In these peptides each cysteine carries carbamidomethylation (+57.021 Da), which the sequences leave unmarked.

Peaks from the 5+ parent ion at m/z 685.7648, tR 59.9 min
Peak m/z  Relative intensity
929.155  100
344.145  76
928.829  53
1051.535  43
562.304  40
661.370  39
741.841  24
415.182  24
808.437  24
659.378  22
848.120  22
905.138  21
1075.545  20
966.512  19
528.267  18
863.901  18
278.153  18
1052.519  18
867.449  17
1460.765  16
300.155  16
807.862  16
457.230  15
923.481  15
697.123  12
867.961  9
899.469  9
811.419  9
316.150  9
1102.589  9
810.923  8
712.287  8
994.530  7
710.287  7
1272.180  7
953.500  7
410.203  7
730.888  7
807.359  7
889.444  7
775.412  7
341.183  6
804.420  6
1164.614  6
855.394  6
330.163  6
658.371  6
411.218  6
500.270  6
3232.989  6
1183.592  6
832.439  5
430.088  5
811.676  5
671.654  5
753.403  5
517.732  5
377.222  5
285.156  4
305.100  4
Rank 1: AIDDLIAGNPDKAEAVKDKPQALGWFVGQVMK
Conf.: 90%
Modified residues: none
Bond coverage: 15 of 31
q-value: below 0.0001
Organism: Caulobacter vibrioides
Fragment assignments: y2 at 278.153 | y3 at 377.222 | y5 at 562.304 | y6 at 661.370 | y7 at 808.437 | y8 at 994.530 | y9 at 1051.535 | y10 at 1164.614 | y13 at 1460.765 | y13^2 at 730.888 | y23^3 at 848.120 | y25^3 at 905.138 | y26^3 at 928.829 | y27^3 at 966.512 | b3 at 300.155 | b4 at 415.182 | b5 at 528.267 | a5 at 500.270 | int. VGQ at 285.156 | int. PDK at 341.183 | int. IDD at 344.145 | int. IDDL at 457.230 | y26^3 M+1 at 929.155

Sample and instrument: Biological source: Caulobacter vibrioides. The study maps protein interaction partners of the cell-division regulator DipM and its autolysin targets in Caulobacter crescentus by crosslinking co-immunoprecipitation and mass spectrometry. These runs belong to the SdpA-FLAG bait experiment, in which the FLAG-tagged lytic transglycosylase SdpA is compared with an untagged SdpA control strain. Proteins were digested with trypsin. Recorded with HCD fragmentation (instrument: Q Exactive Plus).